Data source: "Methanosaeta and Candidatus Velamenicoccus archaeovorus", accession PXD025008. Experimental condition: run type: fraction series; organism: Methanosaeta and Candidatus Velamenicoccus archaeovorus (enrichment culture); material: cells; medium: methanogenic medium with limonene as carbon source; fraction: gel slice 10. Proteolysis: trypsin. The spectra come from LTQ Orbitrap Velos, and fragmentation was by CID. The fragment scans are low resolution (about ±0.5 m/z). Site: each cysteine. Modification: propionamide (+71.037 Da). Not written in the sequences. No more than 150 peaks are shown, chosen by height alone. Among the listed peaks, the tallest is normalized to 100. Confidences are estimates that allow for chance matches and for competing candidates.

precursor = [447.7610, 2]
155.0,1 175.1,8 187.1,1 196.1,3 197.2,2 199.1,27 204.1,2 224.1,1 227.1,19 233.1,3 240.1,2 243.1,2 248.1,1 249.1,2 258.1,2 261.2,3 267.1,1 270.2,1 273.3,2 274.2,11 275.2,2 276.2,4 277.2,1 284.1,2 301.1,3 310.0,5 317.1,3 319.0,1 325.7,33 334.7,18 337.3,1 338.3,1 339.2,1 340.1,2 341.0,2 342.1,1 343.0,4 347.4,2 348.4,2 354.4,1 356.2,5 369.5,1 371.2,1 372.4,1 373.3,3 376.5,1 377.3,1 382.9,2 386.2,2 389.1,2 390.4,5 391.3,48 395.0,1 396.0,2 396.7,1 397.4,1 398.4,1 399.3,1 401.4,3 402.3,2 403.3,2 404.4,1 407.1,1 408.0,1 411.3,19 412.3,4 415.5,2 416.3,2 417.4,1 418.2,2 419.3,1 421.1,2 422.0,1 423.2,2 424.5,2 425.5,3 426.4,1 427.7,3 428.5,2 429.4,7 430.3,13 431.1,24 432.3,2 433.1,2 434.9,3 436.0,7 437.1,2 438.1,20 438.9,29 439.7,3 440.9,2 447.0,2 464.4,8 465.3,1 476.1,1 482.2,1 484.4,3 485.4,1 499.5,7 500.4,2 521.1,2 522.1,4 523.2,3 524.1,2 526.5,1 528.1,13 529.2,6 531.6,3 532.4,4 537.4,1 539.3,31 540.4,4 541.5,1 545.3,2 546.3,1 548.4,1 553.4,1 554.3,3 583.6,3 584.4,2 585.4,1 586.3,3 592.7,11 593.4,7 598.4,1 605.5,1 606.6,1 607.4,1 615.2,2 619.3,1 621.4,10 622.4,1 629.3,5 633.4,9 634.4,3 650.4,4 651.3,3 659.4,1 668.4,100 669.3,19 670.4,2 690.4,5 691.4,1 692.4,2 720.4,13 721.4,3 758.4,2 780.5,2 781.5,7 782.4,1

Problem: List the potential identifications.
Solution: LLEQHVR
Probability: 99%
Other contenders: none close

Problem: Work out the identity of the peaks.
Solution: y(1) at 175.1; a(2) at 199.1; b(2) at 227.1; y(2) at 274.2; y(5)-18^2 at 325.7; y(5)^2 at 334.7; b(3) at 356.2; y(6)^2 at 391.3; y(3) at 411.3; y(3)+i at 412.3; precursor-18^2 at 438.9; b(4) at 484.4; b(4)+i at 485.4; y(4) at 539.3; y(4)+i at 540.4; b(5) at 621.4; b(5)+i at 622.4; y(5)-18 at 650.4; y(5) at 668.4; y(5)+i at 669.3; b(6) at 720.4; b(6)+i at 721.4; y(6) at 781.5; y(6)+i at 782.4

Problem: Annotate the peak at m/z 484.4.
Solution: m/z 484.4 is identified as b(4), representing the first 4 residues (LLEQ), charge 1+.

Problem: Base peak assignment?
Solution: The peak at m/z 668.4 is y(5): the last 5 residues (EQHVR), charge 1+.